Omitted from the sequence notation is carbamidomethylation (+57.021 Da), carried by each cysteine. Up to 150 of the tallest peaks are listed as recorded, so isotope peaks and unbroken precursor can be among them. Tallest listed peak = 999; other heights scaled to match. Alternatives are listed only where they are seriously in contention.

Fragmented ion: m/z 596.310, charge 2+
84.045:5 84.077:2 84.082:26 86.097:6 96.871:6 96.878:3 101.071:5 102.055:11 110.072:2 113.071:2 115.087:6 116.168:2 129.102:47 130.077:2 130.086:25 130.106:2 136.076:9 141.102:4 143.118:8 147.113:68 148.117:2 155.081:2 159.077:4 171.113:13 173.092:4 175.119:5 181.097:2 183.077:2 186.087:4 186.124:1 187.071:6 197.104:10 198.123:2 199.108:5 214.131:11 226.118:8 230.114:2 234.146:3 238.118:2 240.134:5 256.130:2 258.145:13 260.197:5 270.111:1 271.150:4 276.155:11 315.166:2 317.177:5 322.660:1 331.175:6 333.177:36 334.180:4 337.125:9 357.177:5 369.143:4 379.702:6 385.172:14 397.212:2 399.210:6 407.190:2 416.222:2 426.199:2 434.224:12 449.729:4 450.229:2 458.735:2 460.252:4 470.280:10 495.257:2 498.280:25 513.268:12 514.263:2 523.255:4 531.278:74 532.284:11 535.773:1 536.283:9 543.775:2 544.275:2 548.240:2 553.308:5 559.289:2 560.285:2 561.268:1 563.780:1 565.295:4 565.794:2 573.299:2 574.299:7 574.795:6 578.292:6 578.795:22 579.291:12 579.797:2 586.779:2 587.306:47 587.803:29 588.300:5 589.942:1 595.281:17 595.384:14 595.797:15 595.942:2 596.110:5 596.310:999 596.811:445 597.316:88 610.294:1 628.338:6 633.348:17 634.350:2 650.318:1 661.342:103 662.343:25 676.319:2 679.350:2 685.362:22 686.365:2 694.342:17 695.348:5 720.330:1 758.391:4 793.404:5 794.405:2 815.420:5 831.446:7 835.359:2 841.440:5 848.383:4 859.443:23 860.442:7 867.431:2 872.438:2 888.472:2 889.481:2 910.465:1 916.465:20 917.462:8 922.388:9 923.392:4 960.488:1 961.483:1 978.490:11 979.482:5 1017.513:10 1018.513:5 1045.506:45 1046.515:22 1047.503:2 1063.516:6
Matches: {"GRGQVYPTGEK": "near certain, 99%"}
PTMs: none
Molecular formula: C51H82N16O17
Neutral mass: 1190.605 Da
Residues the ladder does not order: G1-R2
Assigned peaks:
84.045 Imm-E-H2O
84.082 Imm-K-NH3
101.071 Imm-Q
102.055 Imm-E
129.102 y1-H2O
130.086 y1-NH3
130.106 y1-H2O isotope
136.076 Imm-Y
147.113 y1
148.117 y1 isotope
159.077 int. TG
171.113 int. PT-CO
181.097 int. PT-H2O
186.087 int. GQ
187.071 int. GE
197.104 b2-NH3
199.108 int. PT
214.131 b2
238.118 int. PTG-H2O
256.130 int. PTG
258.145 y2-H2O
271.150 b3
276.155 y2
315.166 y3-H2O
322.660 b6-NH3++
331.175 b6++
333.177 y3
334.180 y3 isotope
379.702 b7++
385.172 int. PTGE
397.212 y7++
399.210 b4
434.224 y4
449.729 b9-H2O++
450.229 b9-H2O++ isotope
458.735 b9++
470.280 a5
498.280 b5
513.268 y5-H2O
523.255 b10++
531.278 y5
532.284 y5 isotope
559.289 y10-NH3++
587.306 prec-H2O++
587.803 prec-H2O++ isotope
588.300 prec-H2O++ 2nd isotope
596.310 prec++
596.811 prec++ isotope
597.316 prec++ 2nd isotope
633.348 a6
634.350 a6 isotope
661.342 b6
662.343 b6 isotope
694.342 y6
695.348 y6 isotope
758.391 b7
793.404 y7
794.405 y7 isotope
831.446 a8
841.440 b8-H2O
859.443 b8
860.442 b8 isotope
888.472 a9
889.481 a9 isotope
916.465 b9
917.462 b9 isotope
960.488 y9-H2O
961.483 y9-H2O isotope
978.490 y9
1017.513 a10
1018.513 a10 isotope
1045.506 b10
1046.515 b10 isotope

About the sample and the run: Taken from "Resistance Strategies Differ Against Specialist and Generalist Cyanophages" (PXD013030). Sample conditions: organism: Synechococcus; treatment: cyanophage infection. Protein cleavage by trypsin. The peptide ions were fragmented by HCD; the mass spectrometer was Q Exactive.